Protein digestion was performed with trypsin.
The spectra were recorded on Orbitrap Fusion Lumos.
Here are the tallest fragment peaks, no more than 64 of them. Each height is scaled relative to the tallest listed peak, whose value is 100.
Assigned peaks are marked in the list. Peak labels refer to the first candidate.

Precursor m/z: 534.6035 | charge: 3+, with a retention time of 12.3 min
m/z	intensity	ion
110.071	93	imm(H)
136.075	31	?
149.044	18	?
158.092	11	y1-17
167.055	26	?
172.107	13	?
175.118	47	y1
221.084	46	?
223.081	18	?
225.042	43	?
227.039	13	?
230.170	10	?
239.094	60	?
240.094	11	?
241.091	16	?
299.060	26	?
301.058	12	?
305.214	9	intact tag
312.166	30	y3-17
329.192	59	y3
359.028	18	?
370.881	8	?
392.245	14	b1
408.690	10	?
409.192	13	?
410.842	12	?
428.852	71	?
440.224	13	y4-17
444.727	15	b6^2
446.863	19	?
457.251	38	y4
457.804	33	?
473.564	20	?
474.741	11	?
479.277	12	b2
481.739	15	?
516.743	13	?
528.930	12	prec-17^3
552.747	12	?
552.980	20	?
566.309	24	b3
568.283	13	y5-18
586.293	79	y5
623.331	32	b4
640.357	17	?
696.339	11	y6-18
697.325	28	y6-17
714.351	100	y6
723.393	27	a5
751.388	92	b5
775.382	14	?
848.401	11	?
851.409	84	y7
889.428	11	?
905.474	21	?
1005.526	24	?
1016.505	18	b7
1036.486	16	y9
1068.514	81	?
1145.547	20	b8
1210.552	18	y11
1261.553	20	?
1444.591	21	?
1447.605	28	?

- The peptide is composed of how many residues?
  Peptide length = 12 residues.

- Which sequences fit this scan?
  {"(+304.21)-SSSGQHQEQPGR": "99%"}

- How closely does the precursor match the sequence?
  Referenced to the computed m/z of 534.6032, the error is +0.5 ppm.

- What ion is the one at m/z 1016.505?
  At m/z 1016.505 the ion is b7, which denotes the first 7 residues (SSSGQHQ), charge 1+.

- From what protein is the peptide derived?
  Proline-rich coiled-coil 2B (Prrc2b, F8WHT3), residues 941 to 952.

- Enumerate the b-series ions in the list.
  b1, b2, b3, b4, b5, b6, b7 and b8.